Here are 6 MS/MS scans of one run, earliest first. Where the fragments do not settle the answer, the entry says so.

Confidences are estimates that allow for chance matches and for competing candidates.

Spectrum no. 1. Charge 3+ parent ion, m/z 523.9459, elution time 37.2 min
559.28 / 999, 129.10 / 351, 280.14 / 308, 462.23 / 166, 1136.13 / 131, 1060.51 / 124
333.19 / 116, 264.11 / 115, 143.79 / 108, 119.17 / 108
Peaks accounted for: 333.19 -> y3 +TGR, 462.23 -> y4 +E, 559.28 -> y5 +P, 280.14 -> y5^2+
Call: KAPKQEESLPETGR
Conf.: 0.60
Other candidates: none of these, 0.40

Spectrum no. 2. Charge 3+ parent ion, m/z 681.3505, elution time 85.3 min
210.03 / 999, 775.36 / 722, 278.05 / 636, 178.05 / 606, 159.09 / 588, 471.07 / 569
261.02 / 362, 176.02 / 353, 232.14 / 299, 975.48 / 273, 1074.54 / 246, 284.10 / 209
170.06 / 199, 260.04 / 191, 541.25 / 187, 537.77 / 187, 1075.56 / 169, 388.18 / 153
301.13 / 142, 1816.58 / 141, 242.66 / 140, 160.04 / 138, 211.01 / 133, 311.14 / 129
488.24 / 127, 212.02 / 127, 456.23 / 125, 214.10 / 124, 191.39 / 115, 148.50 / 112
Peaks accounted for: 232.14 -> y2 +GR, 541.25 -> y5 +GHD, 775.36 -> y7 +PH, 388.18 -> y7^2+, 975.48 -> y9 +SL, 488.24 -> y9^2+, 1074.54 -> y10 +V, 537.77 -> y10^2+, 301.13 -> b2 +WN, 284.10 -> b2-NH3, 159.09 -> imm. W
Call: WNQQQAVIVSLPHGHDGR
Conf.: 0.90
Modifications: none

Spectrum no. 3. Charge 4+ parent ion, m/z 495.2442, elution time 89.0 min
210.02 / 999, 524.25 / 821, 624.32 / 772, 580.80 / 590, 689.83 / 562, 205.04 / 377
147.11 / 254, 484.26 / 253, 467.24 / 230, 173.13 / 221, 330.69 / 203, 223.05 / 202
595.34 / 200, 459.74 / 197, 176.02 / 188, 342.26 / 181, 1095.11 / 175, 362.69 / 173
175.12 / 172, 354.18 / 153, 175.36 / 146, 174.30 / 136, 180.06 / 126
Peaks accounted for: 175.12 -> y1 +R, 330.69 -> y5^2+, 459.74 -> y7^2+ +EE, 524.25 -> y8^2+ +E, 580.80 -> y9^2+ +I, 624.32 -> y10^2+ +S, 689.83 -> y11^2+ +M
Call: NKDIEMSIEEESLRER
Conf.: 0.90
Modifications: none

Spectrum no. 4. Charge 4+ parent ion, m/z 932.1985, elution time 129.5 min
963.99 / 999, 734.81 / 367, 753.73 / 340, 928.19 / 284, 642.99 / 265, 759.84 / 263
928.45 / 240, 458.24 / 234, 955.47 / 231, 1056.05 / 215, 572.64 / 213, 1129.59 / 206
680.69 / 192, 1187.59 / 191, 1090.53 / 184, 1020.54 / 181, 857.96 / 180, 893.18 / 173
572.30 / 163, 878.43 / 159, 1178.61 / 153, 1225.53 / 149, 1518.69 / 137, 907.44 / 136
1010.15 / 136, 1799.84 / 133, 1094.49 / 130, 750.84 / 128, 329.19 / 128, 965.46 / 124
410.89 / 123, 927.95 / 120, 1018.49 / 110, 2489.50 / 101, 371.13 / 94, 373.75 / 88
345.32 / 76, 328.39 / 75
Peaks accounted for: 329.19 -> y3 +GPR, 458.24 -> y4 +E, 410.89 -> y10^3+, 857.96 -> y14^2+, 572.30 -> y14^3+, 963.99 -> y16^2+ +PD, 642.99 -> y16^3+, 1020.54 -> y17^2+ +L, 680.69 -> y17^3+, 1056.05 -> y18^2+ +A, 1129.59 -> y19^2+ +F, 965.46 -> b8, 1094.49 -> b9 +E, 1225.53 -> b10 +M, 734.81 -> b12^2+ +QD, 955.47 -> y16-NH3^2+, 927.95 -> precursor-NH3^4+, 572.64 -> y14^3+ isotope, 928.19 -> precursor-NH3^4+ isotope, 928.45 -> precursor-NH3^4+ 2nd isotope
Call: TGPFDRQYEMQDFALPDLELERPRHPEEGPR
Conf.: 0.90
Modifications: none

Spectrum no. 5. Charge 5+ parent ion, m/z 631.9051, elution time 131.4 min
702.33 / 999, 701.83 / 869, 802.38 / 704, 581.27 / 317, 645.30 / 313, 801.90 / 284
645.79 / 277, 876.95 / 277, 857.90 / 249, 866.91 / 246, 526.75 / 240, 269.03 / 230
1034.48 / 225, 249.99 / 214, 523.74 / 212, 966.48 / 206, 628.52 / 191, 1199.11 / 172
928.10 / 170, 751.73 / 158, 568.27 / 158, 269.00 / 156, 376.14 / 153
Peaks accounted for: 581.27 -> y8^2+, 645.30 -> y9^2+ +Q, 701.83 -> y10^2+ +L, 801.90 -> y12^2+ +SI, 966.48 -> y15^2+ +SLE, 857.90 -> y13-NH3^2+, 702.33 -> y10^2+ isotope
Call: SATPGDTRFYAGSLESILQDNDRHYWR
Conf.: 0.60
Other candidates: none of these, 0.40

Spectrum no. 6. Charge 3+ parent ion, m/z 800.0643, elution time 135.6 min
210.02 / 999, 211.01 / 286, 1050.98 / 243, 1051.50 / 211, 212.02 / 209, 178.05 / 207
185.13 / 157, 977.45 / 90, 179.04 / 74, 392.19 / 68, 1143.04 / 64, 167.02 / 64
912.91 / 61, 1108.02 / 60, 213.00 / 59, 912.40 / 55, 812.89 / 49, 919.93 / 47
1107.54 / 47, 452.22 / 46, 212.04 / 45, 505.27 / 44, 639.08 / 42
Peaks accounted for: 392.19 -> y3 +NMK, 505.27 -> y4 +L, 812.89 -> y13^2+, 919.93 -> y15^2+ +DV, 977.45 -> y16^2+ +D, 1050.98 -> y17^2+ +F, 1143.04 -> y19^2+ +AI, 185.13 -> b2 +LA
Call: LAIFDDVVRSC[Carbamidomethyl]GFEHFLNMK
Conf.: 0.90
Modifications: carbamidomethylation on C11

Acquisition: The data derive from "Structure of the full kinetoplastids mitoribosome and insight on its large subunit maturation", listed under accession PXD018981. The study covers Leishmania tarentolae and Trypanosoma cruzi cruzi. Enzymatic digestion was performed using trypsin. The instrument in this experiment was Q Exactive.